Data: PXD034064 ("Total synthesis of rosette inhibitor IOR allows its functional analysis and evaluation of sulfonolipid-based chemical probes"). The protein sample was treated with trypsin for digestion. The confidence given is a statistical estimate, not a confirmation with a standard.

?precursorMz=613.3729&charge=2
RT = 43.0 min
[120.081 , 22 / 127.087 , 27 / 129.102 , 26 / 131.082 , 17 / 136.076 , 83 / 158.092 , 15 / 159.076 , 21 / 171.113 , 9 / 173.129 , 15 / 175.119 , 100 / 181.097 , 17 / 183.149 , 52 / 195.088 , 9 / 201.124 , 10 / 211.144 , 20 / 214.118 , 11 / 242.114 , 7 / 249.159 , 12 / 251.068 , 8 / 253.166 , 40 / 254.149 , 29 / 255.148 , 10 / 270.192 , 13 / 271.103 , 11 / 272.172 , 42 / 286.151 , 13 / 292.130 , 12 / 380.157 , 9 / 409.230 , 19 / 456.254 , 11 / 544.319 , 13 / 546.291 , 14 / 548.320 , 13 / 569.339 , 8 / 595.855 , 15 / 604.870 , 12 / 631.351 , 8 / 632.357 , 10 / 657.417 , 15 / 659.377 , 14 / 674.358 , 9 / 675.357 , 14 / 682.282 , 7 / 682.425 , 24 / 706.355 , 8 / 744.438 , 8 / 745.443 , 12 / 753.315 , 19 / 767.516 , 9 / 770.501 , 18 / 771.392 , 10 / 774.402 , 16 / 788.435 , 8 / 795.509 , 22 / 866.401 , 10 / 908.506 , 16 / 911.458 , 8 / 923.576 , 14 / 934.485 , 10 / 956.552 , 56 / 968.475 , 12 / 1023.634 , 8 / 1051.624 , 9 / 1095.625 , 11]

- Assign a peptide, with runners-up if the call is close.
  LRGELLLQQR
Confidence in the match: 0.99
Alternative assignments: -

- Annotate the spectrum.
  m/z 158.092: y1-NH3
m/z 175.119: y1
m/z 253.166: b2-NH3
m/z 270.192: b2
m/z 286.151: y2-NH3
m/z 456.254: b4
m/z 544.319: y4
m/z 548.320: y9-NH3 2+
m/z 569.339: b5
m/z 682.425: b6
m/z 767.516: a7
m/z 795.509: b7
m/z 923.576: b8
m/z 956.552: y8
m/z 1023.634: a9
m/z 1051.624: b9
m/z 1095.625: y9-NH3

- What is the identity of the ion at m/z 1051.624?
  The ion at m/z 1051.624 is b9, corresponding to the first 9 residues (LRGELLLQQ), charge 1+.